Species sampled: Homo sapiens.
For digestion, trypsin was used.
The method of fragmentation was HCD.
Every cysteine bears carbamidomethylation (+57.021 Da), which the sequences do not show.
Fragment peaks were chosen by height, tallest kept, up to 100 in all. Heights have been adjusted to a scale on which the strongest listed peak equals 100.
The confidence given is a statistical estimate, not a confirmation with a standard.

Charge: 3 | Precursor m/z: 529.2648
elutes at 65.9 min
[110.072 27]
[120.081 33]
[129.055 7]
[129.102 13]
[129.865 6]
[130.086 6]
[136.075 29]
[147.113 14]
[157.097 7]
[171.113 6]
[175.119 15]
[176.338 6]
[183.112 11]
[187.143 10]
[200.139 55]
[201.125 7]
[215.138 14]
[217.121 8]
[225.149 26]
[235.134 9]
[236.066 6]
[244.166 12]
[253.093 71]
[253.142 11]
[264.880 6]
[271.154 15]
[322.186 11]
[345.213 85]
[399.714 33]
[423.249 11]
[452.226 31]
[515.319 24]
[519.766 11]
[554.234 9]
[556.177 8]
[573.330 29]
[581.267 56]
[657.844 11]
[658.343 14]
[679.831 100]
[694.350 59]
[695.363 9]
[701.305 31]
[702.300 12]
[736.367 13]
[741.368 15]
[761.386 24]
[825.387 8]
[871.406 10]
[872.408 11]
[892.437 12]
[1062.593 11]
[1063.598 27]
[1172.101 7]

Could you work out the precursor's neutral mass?
1584.773 Da, i.e. (m/z − 1.00728) × 3.

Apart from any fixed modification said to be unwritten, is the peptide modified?
Negative.

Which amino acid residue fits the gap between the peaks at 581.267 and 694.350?
The gap comes to 113.083. The residue that fits is leucine or isoleucine (L/I), residue mass 113.084.

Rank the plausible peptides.
NLYRDVMLENYR
Confidence: 99%

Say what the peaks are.
y10++ 679.831; y5 694.350; y4 581.267; a2 200.139; y3 452.226; imm. Y 136.075; b6 761.386; y1 175.119; y11++ 736.367; b7 892.437; y6 825.387

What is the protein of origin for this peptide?
Zinc finger protein 354A (ZNF354A, O60765), residues 37 to 48; number of other genes with the same peptide: 23.

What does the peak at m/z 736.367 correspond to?
m/z 736.367 represents y11++, namely the last 11 residues (LYRDVMLENYR), charge 2+.

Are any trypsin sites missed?
Total missed: 1 (after R4).